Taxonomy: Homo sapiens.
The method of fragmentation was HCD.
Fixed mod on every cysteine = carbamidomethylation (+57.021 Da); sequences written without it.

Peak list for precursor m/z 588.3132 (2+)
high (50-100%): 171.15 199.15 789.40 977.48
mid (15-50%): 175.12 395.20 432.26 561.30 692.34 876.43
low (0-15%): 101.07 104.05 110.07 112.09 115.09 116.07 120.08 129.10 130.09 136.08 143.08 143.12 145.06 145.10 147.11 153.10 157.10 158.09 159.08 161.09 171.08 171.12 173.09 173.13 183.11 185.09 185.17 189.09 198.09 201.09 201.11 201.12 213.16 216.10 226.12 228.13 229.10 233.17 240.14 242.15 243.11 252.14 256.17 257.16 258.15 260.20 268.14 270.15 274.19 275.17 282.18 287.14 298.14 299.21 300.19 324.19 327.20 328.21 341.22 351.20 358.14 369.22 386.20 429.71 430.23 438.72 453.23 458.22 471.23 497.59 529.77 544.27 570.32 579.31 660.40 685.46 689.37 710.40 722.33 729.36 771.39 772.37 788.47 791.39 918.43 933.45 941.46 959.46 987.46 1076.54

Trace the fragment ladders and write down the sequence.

Taking the precursor at m/z 588.3132 with its charge of 2+, we get a neutral mass of 1174.612 Da.

y ladder (C-terminus first), start = water + proton (19.018):
y1 175.12: +156.10 = R
y2 274.19: +99.07 = V
y4 432.26: +158.07 = a gap (could be A + S, or G + T, in either order)
y5 561.30: +129.04 = E
y6 692.34: +131.04 = M
y7 789.40: +97.06 = P
y8 876.43: +87.03 = S
y9 977.48: +101.05 = T
y10 1076.54: +99.06 = V
From the last y ion to the intact peptide (MH+): 99.08 = V

b-ion ladder, read starting at the N-terminus, from a single proton (1.007):
b2 199.15: +198.14 = perhaps V + V
b3 300.19: +101.04 = T

That gives VVTSPME[158.07]VR; these steps do not settle the rest.

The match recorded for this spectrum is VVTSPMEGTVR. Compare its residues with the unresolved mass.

GT accounts for the 158.07 gap (calc. 158.069).
Its calculated mass is 1174.602 Da, and the precursor gives 1174.612.

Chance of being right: 0.99
Matched peaks:
  104.05 M immonium
  112.09 R-NH3 immonium
  157.10 int. SP-CO
  158.09 y1-NH3
  159.08 int. GT
  161.09 int. TS-CO
  171.08 int. TS-H2O
  171.15 a2
  173.13 int. VT-CO
  175.12 y1
  183.11 int. VT-H2O
  185.09 int. SP
  189.09 int. TS
  199.15 b2
  201.11 int. PM-CO
  201.12 int. VT
  229.10 int. PM
  240.14 int. GTV-H2O
  257.16 y2-NH3
  258.15 int. GTV
  274.19 y2
  282.18 b3-H2O
  300.19 b3
  358.14 int. PME
  369.22 b4-H2O
  386.20 y7-H2O²⁺
  395.20 y7²⁺
  429.71 y8-H2O²⁺
  432.26 y4
  438.72 y8²⁺
  529.77 y10-H2O²⁺
  544.27 y5-NH3
  561.30 y5
  579.31 p-H2O²⁺
  692.34 y6
  771.39 y7-H2O
  772.37 y7-NH3
  789.40 y7
  876.43 y8
  959.46 y9-H2O
  977.48 y9
  1076.54 y10